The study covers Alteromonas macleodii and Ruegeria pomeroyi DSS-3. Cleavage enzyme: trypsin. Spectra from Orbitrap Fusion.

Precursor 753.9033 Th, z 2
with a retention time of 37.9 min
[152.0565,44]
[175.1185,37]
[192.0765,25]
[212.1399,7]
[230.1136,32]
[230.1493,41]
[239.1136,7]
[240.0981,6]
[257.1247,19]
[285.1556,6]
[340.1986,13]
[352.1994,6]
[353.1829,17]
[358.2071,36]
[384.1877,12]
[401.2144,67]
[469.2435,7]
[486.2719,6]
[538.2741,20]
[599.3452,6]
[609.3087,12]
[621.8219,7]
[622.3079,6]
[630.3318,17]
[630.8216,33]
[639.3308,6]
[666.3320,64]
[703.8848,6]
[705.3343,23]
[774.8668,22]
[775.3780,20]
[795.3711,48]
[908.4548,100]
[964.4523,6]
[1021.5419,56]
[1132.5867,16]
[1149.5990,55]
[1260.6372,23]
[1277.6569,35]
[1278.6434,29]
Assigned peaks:
| m/z | ion |
|---|---|
| 175.1185 | y1 |
| 401.2144 | y3 |
| 538.2741 | y4 |
| 609.3087 | y5 |
| 666.3320 | y6 |
| 795.3711 | y7 |
| 908.4548 | y8 |
| 1021.5419 | y9 |
| 1149.5990 | y10 |
| 1277.6569 | y11 |
| 639.3308 | y11^2+ |
| 230.1493 | b2 |
| 358.2071 | b3 |
| 486.2719 | b4 |
| 599.3452 | b5 |
| 384.1877 | y3-NH3 |
| 1260.6372 | y11-NH3 |
| 630.3318 | y11-H2O^2+ |
| 630.8216 | y11-NH3^2+ |
| 212.1399 | b2-H2O |
| 340.1986 | b3-H2O |
| 469.2435 | b4-NH3 |
| 257.1247 | QQ internal |
Call: TKQQILEGAHPER, 0.99
Modifications: none | Formula: C64H107N21O21 | Theoretical neutral mass: 1505.7950 Da | Backbone bonds with an ion: 10 of 12 | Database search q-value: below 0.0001 | Protein's organism: Ruegeria pomeroyi | Precursor neutral mass: 1505.792 Da